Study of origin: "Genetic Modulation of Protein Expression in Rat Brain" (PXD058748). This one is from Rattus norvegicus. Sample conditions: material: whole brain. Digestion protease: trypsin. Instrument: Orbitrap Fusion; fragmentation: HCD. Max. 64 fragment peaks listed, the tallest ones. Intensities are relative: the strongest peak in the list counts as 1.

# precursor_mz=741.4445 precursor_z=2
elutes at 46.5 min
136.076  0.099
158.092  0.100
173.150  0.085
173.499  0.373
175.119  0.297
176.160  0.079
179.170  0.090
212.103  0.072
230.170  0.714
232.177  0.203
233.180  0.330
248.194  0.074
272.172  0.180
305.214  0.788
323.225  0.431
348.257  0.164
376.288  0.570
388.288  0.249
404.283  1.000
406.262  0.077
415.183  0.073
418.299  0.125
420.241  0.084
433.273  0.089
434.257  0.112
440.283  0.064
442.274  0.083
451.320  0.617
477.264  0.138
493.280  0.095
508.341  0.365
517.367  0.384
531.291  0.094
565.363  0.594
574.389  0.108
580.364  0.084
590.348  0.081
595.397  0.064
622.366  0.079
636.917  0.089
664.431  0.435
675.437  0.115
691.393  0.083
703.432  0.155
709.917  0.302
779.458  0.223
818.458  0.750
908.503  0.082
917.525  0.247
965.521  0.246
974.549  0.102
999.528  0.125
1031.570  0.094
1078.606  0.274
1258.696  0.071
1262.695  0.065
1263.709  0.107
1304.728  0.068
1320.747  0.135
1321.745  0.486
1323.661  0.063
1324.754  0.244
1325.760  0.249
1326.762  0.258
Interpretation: [TMTpro]-VLGEDVGGK[TMTpro] (confident)
Modifications: a TMTpro tag on the N-terminus and a TMTpro tag on K9
Monoisotopic mass: 1480.8746 Da
Precursor mass error: -0.1 ppm
Share of listed intensity explained: 51%
Backbone bonds with an ion: 8 of 8
Measured neutral mass: 1480.874 Da
Peak assignments:
136.076  0.099 = ?
158.092  0.100 = ?
173.150  0.085 = ?
173.499  0.373 = ?
175.119  0.297 = ?
176.160  0.079 = ?
179.170  0.090 = ?
212.103  0.072 = ?
230.170  0.714 = ?
232.177  0.203 = ?
233.180  0.330 = ?
248.194  0.074 = ?
272.172  0.180 = ?
305.214  0.788 = whole tag
323.225  0.431 = ?
348.257  0.164 = ?
376.288  0.570 = a1
388.288  0.249 = ?
404.283  1.000 = b1
406.262  0.077 = ?
415.183  0.073 = int. LGED
418.299  0.125 = ?
420.241  0.084 = ?
433.273  0.089 = ?
434.257  0.112 = ?
440.283  0.064 = ?
442.274  0.083 = ?
451.320  0.617 = y1
477.264  0.138 = ?
493.280  0.095 = ?
508.341  0.365 = y2
517.367  0.384 = b2
531.291  0.094 = y8-NH3(2+)
565.363  0.594 = y3
574.389  0.108 = b3
580.364  0.084 = ?
590.348  0.081 = ?
595.397  0.064 = ?
622.366  0.079 = ?
636.917  0.089 = ?
664.431  0.435 = y4
675.437  0.115 = a4
691.393  0.083 = ?
703.432  0.155 = b4
709.917  0.302 = ?
779.458  0.223 = y5
818.458  0.750 = b5
908.503  0.082 = y6
917.525  0.247 = b6
965.521  0.246 = y7
974.549  0.102 = b7
999.528  0.125 = ?
1031.570  0.094 = b8
1078.606  0.274 = y8
1258.696  0.071 = ?
1262.695  0.065 = ?
1263.709  0.107 = ?
1304.728  0.068 = ?
1320.747  0.135 = ?
1321.745  0.486 = ?
1323.661  0.063 = ?
1324.754  0.244 = ?
1325.760  0.249 = ?
1326.762  0.258 = ?